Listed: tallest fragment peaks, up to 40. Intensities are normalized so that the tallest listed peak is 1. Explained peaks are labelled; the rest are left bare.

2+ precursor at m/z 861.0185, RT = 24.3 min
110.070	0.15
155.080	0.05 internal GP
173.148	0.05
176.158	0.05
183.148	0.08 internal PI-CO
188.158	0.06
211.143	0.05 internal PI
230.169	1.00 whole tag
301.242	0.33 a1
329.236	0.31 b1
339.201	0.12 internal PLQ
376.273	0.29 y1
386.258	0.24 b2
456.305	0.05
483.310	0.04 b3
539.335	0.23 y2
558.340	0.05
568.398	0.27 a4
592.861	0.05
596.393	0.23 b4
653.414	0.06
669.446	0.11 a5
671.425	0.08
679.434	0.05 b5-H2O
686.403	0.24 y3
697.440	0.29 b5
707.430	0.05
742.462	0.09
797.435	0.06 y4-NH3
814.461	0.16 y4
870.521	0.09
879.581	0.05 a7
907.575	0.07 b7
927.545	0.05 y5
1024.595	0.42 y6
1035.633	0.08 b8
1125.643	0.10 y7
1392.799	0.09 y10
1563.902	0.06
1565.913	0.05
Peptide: [+229.1629]-VGPITPLQFYK[+229.1629]
Chance of being right: 99%
Runners-up: none
Modified residues: a TMT 6/10/11-plex tag on the N-terminus and a TMT 6/10/11-plex tag on K11
Formula: C78[13C]8H135N15[15N]2O19
Error: -6.1 ppm
Intensity explained: 84%
Cleavages seen: 10 of 10
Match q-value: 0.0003
Stretches of unproven order: none

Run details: The proteins were cleaved with trypsin. The spectra were recorded with HCD fragmentation.